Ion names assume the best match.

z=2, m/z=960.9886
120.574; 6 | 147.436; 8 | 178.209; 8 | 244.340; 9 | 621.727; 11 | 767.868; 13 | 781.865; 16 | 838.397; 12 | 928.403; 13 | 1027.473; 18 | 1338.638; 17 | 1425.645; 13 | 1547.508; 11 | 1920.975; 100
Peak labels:
928.40,b8
1027.47,b9 +V
1338.64,b12 +PVD
1425.65,b13 +S
781.87,b14^2 +H
838.40,b15^2 +L
1920.98,precursor
Leading candidate: DRSPDVEEVPVDSHLVK
How sure: 90%
Modified residues: none
Cleavages seen: 6 of 16
Order not shown by the fragments: D1-E8, P10-D12, V16-K17

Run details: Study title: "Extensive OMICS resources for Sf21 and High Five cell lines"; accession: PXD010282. The study's record names Spodoptera frugiperda and Trichoplusia ni. The sample: strain: High Five; material: cells; extract: tryptic peptides, high pH reversed-phase prefractionated; method: MaxQuant Andromeda peak list, HCD FTMS. The protease here was trypsin. Charge deconvolution was applied to those fragments whose charge was readable.